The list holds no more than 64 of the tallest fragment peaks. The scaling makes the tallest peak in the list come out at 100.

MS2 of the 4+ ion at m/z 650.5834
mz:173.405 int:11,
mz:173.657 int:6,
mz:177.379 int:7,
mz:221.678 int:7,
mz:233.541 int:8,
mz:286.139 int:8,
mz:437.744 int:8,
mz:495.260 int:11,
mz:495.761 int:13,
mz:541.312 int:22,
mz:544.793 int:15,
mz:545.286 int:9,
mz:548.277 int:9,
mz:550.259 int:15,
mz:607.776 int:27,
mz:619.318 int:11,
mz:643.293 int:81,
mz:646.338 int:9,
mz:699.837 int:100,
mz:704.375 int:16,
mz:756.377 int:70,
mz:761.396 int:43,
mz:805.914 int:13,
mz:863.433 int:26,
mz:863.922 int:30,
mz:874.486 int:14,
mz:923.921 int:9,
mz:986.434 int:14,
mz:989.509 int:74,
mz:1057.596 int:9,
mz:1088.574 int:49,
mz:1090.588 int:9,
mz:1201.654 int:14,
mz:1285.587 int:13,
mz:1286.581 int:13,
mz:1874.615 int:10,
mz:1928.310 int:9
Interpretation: RAAELYGLDVLIADIDDHAANSTR
Probability: 99%
Mass error: +0.3 ppm
Intensity explained: 84%
Backbone bonds with an ion: 14 of 23
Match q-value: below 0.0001
Organism: Ferrimicrobium acidiphilum
Precursor neutral mass: 2598.304 Da
Peak labels: 699.837 y13++ | 643.293 y12++ | 989.509 b9 | 756.377 y7 | 1088.574 b10 | 761.396 b7 | 607.776 y11++ | 863.433 y16++ | 541.312 b5 | 704.375 b6 | 550.259 y10++ | 544.793 b10++ | 986.434 y9 | 1201.654 b11 | 874.486 b8 | 1286.581 y12 iso1 | 805.914 y15++ | 495.761 b9++ iso1 | 1285.587 y12 | 495.260 b9++ | 619.318 y6 | 548.277 y5 | 437.744 b8++ | 286.139 int(GLD)

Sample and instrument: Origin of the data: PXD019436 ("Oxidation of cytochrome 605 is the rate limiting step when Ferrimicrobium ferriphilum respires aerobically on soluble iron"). The analysed material came from Ferrimicrobium acidiphilum DSM 19497. Recorded for this sample: strain: DSM 19497; material: cells. Proteins were digested with trypsin. Instrument and fragmentation method: Orbitrap Fusion, HCD.